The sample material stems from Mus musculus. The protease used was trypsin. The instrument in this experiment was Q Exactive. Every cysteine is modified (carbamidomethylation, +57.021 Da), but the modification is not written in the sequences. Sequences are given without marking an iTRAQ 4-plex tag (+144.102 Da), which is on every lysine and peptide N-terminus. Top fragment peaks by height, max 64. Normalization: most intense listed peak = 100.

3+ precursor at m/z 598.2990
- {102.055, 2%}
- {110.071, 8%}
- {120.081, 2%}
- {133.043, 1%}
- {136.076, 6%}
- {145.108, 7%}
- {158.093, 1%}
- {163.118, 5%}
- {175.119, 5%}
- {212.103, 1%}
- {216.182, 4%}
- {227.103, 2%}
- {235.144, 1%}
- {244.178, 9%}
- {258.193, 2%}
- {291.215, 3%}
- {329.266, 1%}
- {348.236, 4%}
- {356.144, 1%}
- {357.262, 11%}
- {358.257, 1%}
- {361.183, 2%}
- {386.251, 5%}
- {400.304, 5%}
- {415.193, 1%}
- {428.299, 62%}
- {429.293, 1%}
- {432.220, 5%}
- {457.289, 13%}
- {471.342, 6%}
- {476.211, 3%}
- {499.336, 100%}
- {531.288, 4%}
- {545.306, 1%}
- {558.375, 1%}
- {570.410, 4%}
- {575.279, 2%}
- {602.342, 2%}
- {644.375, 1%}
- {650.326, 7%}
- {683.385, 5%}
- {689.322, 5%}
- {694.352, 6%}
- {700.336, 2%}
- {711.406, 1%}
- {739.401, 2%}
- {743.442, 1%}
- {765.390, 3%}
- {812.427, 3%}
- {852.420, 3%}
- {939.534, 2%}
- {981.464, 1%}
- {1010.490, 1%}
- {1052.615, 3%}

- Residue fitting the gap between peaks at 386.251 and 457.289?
  The gap amounts to 71.038; the matching residue is alanine (A) at residue mass 71.037.

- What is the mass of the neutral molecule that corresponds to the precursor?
  Computed: 1791.875 Da. Method: (m/z − 1.00728) × 3.

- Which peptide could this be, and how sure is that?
    LGAAPEEESAYVAGER (0.99)

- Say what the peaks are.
  b4 = 457.289 | whole tag = 145.108 | imm(Y) = 136.076 | y6 = 694.352 | b3 = 386.251 | y4 = 432.220 | y1 = 175.119 | b6 = 683.385 | y5 = 531.288 | y8 = 852.420 | b7 = 812.427 | y7 = 765.390 | y3 = 361.183 | imm(E) = 102.055 | b1 = 258.193 | y1-17 = 158.093 | internal PEE = 356.144 | a3 = 358.257 | b9-18 = 1010.490 | y9 = 981.464 | y4-17 = 415.193 | a4 = 429.293

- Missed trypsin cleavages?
  It has none.

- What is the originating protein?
  NSFL1 cofactor p47 (Nsfl1c, Q9CZ44), residues 157 to 172.

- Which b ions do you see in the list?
  b1, b3, b4, b6 and b7.

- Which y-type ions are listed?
  y1, y3, y4, y5, y6, y7, y8 and y9.